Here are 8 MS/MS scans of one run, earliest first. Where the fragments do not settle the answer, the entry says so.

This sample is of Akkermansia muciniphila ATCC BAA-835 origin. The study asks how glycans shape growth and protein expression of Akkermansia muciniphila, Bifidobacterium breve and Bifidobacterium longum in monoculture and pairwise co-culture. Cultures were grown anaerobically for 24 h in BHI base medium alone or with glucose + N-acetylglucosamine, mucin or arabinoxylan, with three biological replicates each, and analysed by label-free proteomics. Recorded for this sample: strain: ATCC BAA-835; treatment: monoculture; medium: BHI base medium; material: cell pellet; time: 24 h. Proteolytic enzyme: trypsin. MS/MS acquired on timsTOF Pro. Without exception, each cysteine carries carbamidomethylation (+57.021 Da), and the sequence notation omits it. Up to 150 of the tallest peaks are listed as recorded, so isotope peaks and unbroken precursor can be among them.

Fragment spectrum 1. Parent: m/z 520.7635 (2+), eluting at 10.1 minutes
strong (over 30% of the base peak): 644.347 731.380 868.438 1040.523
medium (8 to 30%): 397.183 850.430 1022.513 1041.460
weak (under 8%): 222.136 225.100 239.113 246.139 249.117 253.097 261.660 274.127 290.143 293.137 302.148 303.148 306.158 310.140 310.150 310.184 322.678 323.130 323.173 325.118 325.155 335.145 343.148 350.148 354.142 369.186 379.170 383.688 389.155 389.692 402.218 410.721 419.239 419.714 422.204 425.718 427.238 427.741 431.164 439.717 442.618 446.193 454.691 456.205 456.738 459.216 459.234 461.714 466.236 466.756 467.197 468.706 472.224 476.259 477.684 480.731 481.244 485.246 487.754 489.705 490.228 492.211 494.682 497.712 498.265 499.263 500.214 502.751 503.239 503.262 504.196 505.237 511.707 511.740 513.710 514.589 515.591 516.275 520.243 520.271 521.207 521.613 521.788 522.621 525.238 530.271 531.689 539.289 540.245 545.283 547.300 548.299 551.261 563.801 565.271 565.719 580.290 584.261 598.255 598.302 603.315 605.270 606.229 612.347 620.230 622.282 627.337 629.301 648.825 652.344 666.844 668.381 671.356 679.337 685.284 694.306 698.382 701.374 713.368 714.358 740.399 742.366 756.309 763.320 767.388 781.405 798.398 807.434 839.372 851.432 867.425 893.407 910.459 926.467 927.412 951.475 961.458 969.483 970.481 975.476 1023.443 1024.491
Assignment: ATHSPAGPFR
Probability correct: 0.99
Molecular formula: C46H69N15O13
Labelled peaks:
239.113  TH internal
302.148  GPF internal
310.150  b3
322.678  y6++
369.186  a4
379.170  b4-H2O
397.183  b4
402.218  y3-NH3
419.239  y3
425.718  y8-H2O++
459.234  y4-NH3
476.259  y4
485.246  y9++
530.271  y5-NH3
547.300  y5
548.299  y5 isotope
565.271  b6
622.282  b7
644.347  y6
713.368  y7-H2O
714.358  y7-NH3
731.380  y7
850.430  y8-H2O
851.432  y8-H2O isotope
868.438  y8
951.475  y9-H2O
969.483  y9
970.481  y9 isotope
1040.523  p

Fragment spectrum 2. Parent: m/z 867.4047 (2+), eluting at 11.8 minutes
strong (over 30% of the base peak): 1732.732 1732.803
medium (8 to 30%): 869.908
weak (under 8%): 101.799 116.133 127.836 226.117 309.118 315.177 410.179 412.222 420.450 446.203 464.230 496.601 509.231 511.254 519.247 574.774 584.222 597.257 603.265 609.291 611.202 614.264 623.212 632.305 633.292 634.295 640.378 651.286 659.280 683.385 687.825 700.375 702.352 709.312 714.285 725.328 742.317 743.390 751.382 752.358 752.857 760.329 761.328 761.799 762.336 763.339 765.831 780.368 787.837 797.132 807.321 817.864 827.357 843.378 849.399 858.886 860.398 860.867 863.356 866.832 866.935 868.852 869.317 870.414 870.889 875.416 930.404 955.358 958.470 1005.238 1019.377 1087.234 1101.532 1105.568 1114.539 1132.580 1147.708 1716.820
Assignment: VMEGGQGTVLENSEGAR
Probability correct: 0.90
Molecular formula: C69H116N22O28S
Labelled peaks:
519.247  y5
633.292  y6
659.280  b7
687.825  y14++
742.317  b8-H2O
752.358  y15++
752.857  y15++ isotope
760.329  b8
762.336  y7
763.339  y7 isotope
817.864  y16++
858.886  p-NH3++
875.416  y8
1101.532  b11
1114.539  y11-H2O
1132.580  y11

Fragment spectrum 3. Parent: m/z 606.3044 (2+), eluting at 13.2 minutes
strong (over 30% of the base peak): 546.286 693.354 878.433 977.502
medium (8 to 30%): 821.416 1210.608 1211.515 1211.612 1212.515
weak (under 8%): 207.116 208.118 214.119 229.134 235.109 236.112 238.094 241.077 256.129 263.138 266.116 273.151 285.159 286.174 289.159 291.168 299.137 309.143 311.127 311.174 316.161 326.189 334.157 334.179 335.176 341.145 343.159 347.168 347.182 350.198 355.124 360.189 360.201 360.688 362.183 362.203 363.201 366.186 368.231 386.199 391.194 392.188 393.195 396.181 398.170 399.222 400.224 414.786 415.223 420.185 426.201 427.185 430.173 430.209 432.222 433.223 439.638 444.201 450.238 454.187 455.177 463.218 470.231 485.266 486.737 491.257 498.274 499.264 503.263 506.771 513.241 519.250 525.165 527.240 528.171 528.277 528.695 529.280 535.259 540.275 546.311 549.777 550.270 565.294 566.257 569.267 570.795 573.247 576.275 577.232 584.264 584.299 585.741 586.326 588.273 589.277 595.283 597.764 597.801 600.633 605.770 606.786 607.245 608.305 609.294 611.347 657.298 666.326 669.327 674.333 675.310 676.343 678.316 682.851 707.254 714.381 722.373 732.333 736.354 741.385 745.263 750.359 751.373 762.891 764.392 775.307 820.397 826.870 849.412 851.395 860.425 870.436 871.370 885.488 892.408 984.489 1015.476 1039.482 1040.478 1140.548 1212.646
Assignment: unassigned

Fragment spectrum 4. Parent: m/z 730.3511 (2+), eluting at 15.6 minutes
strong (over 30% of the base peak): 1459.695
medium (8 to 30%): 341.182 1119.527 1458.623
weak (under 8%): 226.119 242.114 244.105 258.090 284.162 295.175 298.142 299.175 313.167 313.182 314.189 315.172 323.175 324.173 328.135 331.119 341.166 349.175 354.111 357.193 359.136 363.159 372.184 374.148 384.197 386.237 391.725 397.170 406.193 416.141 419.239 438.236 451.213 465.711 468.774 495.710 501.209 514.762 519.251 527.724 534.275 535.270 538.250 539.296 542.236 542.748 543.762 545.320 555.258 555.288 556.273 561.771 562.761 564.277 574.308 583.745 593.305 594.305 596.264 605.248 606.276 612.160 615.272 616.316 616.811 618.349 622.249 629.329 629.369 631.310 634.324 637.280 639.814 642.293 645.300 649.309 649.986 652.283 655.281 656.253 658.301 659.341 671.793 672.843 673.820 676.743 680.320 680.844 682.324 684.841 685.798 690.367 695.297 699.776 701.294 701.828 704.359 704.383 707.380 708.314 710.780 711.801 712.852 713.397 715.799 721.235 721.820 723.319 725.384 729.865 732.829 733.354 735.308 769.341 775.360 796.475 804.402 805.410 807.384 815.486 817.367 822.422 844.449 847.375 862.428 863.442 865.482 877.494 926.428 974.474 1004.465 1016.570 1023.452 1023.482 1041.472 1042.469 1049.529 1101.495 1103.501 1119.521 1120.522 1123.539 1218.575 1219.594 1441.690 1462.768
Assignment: PGSVPCGTAVDFPR
Probability correct: 0.90
Molecular formula: C63H98N18O20S
Labelled peaks:
242.114  b3
323.175  b4-H2O
341.182  b4
419.239  y3
438.236  b5
534.275  y4
616.316  y5-NH3
637.280  b7-H2O
655.281  b7
704.383  y6
805.410  y7
862.428  y8
926.428  b10
1004.465  y9-H2O
1023.452  b11-H2O
1041.472  b11
1042.469  b11 isotope
1101.495  y10-H2O
1119.527  y10
1120.522  y10 isotope
1218.575  y11
1459.695  p

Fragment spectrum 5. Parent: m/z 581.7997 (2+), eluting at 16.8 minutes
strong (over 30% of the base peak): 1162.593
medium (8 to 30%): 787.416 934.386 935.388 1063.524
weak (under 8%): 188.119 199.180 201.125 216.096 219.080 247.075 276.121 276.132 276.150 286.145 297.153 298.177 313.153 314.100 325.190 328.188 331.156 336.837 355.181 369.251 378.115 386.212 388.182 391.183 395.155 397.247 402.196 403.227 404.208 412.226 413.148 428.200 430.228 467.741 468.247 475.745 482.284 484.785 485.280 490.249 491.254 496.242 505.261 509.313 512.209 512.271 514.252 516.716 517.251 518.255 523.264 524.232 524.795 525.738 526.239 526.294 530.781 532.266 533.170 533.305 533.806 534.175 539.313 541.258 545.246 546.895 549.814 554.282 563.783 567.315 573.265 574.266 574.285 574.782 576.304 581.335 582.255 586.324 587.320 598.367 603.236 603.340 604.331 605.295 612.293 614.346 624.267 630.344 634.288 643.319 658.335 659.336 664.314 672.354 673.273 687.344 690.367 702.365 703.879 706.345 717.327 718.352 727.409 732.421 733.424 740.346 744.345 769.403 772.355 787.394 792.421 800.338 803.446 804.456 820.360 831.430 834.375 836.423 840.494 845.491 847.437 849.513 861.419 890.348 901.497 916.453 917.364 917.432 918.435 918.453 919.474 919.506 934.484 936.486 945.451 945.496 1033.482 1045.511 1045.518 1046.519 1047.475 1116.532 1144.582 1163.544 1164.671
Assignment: VESDKVTADAK
Probability correct: 0.99
Molecular formula: C48H83N13O20
Labelled peaks:
201.125  a2
404.208  y4
467.741  y9++
468.247  y9++ isotope
505.261  y5
523.264  y10-H2O++
532.266  y10++
541.258  b5-H2O
586.324  y6-H2O
604.331  y6
630.344  a6
658.335  b6
659.336  b6 isotope
732.421  y7
847.437  y8
934.484  y9
945.451  b9
1045.518  y10-H2O
1046.519  y10-H2O isotope
1063.524  y10
1162.593  p

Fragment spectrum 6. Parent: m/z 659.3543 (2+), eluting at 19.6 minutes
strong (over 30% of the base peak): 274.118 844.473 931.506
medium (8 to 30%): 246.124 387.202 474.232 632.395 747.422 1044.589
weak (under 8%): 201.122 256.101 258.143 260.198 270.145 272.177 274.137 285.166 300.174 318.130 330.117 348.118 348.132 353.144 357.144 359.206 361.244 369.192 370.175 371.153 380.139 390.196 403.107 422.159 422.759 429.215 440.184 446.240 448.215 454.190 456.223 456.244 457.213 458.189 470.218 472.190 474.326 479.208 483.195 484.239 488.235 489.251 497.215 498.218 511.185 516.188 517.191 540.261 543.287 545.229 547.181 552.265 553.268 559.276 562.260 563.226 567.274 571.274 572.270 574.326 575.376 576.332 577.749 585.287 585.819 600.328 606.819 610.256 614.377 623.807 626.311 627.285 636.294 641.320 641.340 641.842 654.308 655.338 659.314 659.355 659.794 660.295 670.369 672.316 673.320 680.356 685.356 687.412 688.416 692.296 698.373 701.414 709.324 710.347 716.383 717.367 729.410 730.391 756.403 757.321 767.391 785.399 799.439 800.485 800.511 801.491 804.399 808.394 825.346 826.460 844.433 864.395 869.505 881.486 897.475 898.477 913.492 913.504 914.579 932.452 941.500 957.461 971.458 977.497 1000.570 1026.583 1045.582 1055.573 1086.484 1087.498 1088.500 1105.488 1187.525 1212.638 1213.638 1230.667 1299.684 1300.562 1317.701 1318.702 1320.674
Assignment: SWISPN(deam)GTLTLK
Probability correct: 0.99
Molecular formula: C60H96N14O19
Labelled peaks:
201.122  IS internal
246.124  a2
260.198  y2
274.118  b2
359.206  a3
361.244  y3
369.192  b3-H2O
371.153  PN(deam)GT internal
387.202  b3
446.240  a4
456.223  b4-H2O
474.232  b4
474.326  y4
484.239  PN(deam)GTL internal
575.376  y5
585.287  PN(deam)GTLT internal
632.395  y6
659.355  p++
729.410  y7-H2O
730.391  y7-NH3
747.422  y7
826.460  y8-H2O
844.473  y8
913.492  y9-H2O
931.506  y9
957.461  b9
1026.583  y10-H2O
1044.589  y10
1230.667  y11
1317.701  p
1318.702  p isotope

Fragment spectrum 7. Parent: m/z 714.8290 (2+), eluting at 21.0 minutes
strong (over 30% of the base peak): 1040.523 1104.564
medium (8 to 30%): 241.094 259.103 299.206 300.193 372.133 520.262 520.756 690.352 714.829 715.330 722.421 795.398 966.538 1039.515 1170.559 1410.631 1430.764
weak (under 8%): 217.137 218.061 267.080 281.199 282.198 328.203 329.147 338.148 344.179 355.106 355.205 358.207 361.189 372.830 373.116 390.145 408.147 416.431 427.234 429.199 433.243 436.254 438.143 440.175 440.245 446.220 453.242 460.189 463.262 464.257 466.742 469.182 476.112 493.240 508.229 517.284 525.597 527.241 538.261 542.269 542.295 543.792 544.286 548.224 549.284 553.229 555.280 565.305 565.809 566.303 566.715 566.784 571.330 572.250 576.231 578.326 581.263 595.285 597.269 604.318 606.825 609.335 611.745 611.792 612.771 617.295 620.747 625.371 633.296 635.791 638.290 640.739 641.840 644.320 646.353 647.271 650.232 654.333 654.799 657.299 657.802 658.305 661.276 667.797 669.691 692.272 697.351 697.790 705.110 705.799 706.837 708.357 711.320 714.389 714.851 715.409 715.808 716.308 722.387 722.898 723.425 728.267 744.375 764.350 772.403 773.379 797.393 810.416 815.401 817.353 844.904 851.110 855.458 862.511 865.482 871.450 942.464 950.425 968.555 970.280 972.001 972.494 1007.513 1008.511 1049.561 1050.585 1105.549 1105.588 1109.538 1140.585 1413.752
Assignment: NGSMPFSLGDTFR
Probability correct: 0.99
Molecular formula: C62H93N17O20S
Labelled peaks:
241.094  b3-H2O
259.103  b3
372.133  b4-H2O
373.116  b4-NH3
390.145  b4
469.182  b5-H2O
520.262  y9++
538.261  y4
595.285  y5
617.295  PFSLGD internal
657.802  y12++
658.305  y12++ isotope
690.352  y6-H2O
708.357  y6
714.829  p++
715.330  p++ isotope
795.398  y7
817.353  b8-NH3
942.464  y8
1039.515  y9
1040.523  y9 isotope
1170.559  y10

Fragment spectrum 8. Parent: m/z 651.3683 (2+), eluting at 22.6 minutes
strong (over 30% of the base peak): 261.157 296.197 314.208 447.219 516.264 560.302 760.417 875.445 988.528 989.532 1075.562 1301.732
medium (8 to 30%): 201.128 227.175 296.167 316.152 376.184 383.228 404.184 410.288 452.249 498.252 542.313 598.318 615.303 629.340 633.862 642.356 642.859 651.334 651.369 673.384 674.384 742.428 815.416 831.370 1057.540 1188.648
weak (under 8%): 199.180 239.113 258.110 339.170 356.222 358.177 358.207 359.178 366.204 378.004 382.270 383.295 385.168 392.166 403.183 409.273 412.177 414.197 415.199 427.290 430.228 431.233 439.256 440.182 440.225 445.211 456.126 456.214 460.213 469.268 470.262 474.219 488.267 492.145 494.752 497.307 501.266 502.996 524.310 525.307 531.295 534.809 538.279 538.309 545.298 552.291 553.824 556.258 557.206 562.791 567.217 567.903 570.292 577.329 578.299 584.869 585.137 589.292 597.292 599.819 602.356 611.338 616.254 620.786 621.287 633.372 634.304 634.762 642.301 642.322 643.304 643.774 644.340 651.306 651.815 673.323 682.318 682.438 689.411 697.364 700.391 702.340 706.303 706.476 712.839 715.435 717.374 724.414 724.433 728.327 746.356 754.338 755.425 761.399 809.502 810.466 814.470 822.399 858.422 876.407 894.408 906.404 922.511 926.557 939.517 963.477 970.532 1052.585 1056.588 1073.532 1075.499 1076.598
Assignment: LISLDSLLAN(deam)NK
Probability correct: 0.90
Runners-up: LISLDSLLANN(deam)K, probability 0.10
The site of the modification is ambiguous.
Molecular formula: C57H100N14O20
Labelled peaks, assuming the first:
199.180  a2
227.175  b2
261.157  y2
296.197  b3-H2O
314.208  b3
316.152  SLD internal
376.184  y3
403.183  SLDS internal
409.273  b4-H2O
414.197  LAN(deam)N internal
427.290  b4
447.219  y4
524.310  b5-H2O
538.279  y10++
542.313  b5
560.302  y5
611.338  b6-H2O
629.340  b6
642.356  p-H2O++
642.859  p-H2O++ isotope
651.369  p++
673.384  y6
674.384  y6 isotope
724.433  b7-H2O
742.428  b7
760.417  y7
858.422  y8-NH3
875.445  y8
926.557  b9
970.532  y9-H2O
988.528  y9
989.532  y9 isotope
1057.540  y10-H2O
1075.562  y10
1188.648  y11
1301.732  p